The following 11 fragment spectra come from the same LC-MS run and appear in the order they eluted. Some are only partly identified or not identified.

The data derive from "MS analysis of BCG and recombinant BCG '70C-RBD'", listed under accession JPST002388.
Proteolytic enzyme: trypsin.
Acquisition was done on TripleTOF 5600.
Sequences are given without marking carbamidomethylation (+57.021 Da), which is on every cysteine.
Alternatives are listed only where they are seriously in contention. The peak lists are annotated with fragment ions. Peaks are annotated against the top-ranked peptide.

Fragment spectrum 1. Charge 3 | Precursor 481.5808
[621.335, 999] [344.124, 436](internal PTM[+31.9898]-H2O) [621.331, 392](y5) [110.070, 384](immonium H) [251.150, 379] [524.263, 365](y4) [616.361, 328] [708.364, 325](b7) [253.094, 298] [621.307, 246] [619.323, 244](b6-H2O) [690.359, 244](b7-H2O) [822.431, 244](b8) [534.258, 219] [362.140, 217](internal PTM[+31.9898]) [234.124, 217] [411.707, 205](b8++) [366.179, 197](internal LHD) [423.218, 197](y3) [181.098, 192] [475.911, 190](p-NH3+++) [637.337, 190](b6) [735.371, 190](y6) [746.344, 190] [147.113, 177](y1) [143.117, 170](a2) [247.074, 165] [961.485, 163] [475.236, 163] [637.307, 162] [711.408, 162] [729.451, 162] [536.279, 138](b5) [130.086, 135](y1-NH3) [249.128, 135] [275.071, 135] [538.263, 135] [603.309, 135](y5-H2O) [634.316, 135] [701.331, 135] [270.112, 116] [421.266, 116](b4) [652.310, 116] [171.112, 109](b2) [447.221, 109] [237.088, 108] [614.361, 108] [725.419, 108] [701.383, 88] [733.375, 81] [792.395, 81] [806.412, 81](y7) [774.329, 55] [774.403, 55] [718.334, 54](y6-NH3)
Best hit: AVLHDTANPTM[+31.9898]LK
Confidence: very likely, 85%
Precursor mass error: -2.0 ppm
Observed mass: 1441.721 Da

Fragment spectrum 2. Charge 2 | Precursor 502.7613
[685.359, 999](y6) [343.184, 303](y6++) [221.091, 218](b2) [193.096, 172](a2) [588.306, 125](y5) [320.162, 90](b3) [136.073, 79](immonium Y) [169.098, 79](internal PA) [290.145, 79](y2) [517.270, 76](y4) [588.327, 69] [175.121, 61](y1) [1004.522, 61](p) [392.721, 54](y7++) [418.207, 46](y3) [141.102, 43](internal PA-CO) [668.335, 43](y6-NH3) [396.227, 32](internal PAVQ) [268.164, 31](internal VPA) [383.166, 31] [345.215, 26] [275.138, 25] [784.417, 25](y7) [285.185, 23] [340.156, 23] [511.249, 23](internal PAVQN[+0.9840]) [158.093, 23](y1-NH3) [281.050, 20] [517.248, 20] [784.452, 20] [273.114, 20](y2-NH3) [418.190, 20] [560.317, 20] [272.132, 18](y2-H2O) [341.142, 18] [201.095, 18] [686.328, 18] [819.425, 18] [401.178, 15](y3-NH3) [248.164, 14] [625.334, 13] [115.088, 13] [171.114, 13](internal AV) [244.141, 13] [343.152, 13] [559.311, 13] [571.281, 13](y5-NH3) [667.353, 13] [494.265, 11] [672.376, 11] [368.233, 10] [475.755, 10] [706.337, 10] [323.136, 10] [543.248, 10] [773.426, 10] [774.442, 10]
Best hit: GYVPAVQN[+0.9840]R
Confidence: near certain, 98%
Precursor mass error: -0.6 ppm
Observed mass: 1003.508 Da

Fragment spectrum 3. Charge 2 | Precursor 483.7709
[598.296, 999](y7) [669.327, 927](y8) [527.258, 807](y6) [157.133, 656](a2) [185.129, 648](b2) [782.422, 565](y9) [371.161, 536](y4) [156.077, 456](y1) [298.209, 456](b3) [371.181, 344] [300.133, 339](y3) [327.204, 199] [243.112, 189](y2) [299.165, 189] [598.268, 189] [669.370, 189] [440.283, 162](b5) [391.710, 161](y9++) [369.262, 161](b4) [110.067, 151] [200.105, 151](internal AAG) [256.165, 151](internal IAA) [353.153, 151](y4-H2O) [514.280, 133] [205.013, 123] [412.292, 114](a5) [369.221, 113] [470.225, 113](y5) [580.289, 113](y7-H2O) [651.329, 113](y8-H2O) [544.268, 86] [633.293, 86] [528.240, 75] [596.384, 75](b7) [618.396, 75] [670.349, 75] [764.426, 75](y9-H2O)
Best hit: ALIAAGVAGSH
Confidence: near certain, 99%
Precursor mass error: -2.3 ppm
Observed mass: 965.527 Da
Cleavage: one end was not made by the enzyme

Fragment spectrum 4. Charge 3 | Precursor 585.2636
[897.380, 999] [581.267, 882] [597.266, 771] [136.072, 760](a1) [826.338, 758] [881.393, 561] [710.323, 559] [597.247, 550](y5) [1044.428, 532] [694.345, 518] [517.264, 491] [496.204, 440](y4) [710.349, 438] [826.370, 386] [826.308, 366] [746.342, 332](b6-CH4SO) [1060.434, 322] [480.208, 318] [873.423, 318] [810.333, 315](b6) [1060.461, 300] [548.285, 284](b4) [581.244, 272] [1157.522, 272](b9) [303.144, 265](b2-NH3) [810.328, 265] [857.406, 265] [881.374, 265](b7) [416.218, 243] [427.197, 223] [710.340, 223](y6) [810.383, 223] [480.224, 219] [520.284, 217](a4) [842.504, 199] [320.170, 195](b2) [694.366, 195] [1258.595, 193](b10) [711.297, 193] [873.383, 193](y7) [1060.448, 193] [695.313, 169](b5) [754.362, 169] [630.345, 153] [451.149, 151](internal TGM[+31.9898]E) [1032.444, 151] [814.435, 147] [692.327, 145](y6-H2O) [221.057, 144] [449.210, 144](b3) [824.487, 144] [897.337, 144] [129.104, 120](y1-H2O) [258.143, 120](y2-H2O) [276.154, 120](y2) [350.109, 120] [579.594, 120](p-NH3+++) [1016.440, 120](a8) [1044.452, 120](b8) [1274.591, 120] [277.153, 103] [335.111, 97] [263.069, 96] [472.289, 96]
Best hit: YREVM[+15.9949]DAYLTGM[+31.9898]EK
Confidence: very likely, 90%
Precursor mass error: -0.5 ppm
Observed mass: 1752.769 Da

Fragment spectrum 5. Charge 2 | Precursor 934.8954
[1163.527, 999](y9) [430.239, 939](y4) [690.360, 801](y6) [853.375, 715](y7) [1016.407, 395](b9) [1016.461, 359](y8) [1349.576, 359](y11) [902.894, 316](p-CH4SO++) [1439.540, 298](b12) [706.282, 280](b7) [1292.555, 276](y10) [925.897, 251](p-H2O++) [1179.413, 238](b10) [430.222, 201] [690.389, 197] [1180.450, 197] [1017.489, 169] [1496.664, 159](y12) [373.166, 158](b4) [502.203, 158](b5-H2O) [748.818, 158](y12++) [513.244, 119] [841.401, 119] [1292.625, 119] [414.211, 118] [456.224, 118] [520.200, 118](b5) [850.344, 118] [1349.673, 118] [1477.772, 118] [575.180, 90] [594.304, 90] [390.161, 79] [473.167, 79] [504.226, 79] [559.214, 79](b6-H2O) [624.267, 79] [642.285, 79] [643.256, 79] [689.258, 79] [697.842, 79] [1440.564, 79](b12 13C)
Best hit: LGSDM[+15.9949]GEFYM[+31.9898]PYPGTR
Confidence: very likely, 90%
Precursor mass error: +0.3 ppm
Observed mass: 1867.776 Da

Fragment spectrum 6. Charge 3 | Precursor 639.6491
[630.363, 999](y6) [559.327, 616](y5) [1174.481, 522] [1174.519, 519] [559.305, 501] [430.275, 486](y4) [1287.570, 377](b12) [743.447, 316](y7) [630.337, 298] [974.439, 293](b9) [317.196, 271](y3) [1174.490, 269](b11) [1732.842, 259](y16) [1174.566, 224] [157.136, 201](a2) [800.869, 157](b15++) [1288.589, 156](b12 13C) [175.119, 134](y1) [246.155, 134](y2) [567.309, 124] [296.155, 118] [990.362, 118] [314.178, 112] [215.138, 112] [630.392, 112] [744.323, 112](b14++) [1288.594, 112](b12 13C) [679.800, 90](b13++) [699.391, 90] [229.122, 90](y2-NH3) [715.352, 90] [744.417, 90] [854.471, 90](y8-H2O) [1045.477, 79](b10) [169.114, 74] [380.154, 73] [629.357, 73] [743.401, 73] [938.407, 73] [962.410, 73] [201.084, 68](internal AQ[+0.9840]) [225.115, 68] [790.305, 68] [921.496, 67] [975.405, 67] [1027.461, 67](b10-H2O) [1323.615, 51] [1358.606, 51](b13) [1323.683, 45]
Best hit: ALSEGHTYDAQ[+0.9840]IAELAAR
Confidence: very likely, 90%
Precursor mass error: -1.1 ppm
Observed mass: 1915.925 Da

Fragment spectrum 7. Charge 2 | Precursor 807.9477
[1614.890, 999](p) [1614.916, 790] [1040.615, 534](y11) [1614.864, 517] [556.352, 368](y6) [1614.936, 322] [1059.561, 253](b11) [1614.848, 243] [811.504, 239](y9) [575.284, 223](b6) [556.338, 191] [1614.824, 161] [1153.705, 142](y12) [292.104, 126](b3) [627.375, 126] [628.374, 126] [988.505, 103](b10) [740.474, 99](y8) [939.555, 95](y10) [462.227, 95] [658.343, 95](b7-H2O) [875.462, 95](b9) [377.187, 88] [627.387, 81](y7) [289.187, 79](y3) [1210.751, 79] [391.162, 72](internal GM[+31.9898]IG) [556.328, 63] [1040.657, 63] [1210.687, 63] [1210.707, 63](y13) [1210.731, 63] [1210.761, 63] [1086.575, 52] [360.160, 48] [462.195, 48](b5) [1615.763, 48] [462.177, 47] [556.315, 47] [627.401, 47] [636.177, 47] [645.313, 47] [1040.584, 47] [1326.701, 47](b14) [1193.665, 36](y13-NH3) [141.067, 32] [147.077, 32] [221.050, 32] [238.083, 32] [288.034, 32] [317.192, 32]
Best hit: AGM[+31.9898]IGITQALAPGLAAK
Confidence: very likely, 85%
Precursor mass error: -0.1 ppm
Observed mass: 1613.881 Da

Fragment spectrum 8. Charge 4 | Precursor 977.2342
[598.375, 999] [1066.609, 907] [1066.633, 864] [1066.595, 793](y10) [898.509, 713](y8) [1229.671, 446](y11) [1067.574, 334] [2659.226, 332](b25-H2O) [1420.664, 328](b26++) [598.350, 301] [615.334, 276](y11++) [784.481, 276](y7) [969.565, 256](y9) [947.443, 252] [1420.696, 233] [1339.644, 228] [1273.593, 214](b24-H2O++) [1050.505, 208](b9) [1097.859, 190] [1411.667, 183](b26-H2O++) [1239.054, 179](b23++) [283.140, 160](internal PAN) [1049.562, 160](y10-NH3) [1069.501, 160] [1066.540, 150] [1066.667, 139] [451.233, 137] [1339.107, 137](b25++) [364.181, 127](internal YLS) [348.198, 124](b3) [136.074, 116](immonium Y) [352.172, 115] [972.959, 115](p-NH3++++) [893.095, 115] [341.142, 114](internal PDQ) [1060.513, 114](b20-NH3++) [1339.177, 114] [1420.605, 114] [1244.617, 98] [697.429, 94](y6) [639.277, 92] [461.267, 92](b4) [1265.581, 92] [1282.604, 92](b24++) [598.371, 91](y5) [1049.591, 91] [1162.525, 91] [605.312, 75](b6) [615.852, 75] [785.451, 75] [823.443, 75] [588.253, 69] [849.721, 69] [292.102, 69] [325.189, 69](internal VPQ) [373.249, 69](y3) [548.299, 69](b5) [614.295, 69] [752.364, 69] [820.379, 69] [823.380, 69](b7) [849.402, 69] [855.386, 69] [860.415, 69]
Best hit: AIYLSGW[+31.9898]QVAGDANLSGHTYPDQSLYPANSVPQVVR
Confidence: toss-up, 40%
Observed mass: 3904.908 Da

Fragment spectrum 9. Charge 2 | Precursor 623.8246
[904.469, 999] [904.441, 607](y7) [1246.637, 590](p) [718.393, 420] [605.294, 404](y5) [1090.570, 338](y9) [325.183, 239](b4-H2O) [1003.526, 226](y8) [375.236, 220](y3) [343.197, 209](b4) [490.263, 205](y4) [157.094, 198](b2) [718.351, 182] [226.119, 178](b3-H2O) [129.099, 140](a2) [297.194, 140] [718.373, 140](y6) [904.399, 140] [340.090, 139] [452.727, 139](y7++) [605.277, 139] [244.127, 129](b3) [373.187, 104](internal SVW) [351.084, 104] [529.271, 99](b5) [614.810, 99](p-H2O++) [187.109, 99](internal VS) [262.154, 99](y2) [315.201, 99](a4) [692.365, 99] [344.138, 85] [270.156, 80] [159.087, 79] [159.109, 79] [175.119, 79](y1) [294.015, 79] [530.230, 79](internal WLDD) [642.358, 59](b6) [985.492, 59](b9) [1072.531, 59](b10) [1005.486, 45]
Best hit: GVSVWLDDLSR
Confidence: near certain, 99%
Precursor mass error: -0.6 ppm
Observed mass: 1245.635 Da
Cleavage: one end was not made by the enzyme

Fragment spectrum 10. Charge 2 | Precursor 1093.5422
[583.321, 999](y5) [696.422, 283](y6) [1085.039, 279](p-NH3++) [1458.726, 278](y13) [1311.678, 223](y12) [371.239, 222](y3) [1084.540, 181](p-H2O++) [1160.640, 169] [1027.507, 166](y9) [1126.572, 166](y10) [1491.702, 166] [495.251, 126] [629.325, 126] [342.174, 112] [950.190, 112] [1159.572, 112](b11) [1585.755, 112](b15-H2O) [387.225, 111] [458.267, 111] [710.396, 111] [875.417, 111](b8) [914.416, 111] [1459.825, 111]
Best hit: VASVEELM[+15.9949]NAVDESIPDPVR
Confidence: very likely, 90%
Precursor mass error: +5.8 ppm
Observed mass: 2185.070 Da
Cleavage: one end was not made by the enzyme

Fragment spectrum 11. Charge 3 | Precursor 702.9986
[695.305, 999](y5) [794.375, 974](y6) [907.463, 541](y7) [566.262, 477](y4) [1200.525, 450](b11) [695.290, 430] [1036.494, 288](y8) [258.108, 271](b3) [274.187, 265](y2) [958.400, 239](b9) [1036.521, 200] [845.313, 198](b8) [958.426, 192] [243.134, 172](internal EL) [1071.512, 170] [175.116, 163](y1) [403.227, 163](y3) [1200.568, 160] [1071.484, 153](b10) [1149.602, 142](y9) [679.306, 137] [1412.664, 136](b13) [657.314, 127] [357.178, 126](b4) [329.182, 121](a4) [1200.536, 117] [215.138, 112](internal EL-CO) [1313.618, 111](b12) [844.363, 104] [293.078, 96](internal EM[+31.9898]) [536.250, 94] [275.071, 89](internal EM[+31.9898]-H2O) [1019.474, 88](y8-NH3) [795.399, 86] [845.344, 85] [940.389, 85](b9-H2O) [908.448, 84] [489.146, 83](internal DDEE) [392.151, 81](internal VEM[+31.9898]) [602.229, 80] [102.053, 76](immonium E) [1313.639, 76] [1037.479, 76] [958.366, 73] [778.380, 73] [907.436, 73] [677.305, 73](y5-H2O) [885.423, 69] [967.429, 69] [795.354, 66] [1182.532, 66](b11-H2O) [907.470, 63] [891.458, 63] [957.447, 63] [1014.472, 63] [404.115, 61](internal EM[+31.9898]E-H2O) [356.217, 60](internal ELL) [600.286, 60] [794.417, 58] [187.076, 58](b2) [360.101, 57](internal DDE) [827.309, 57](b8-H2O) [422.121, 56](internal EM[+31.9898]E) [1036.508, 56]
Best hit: ADAVDDEELLELVEM[+31.9898]EVR
Confidence: very likely, 90%
Precursor mass error: +3.1 ppm
Observed mass: 2105.974 Da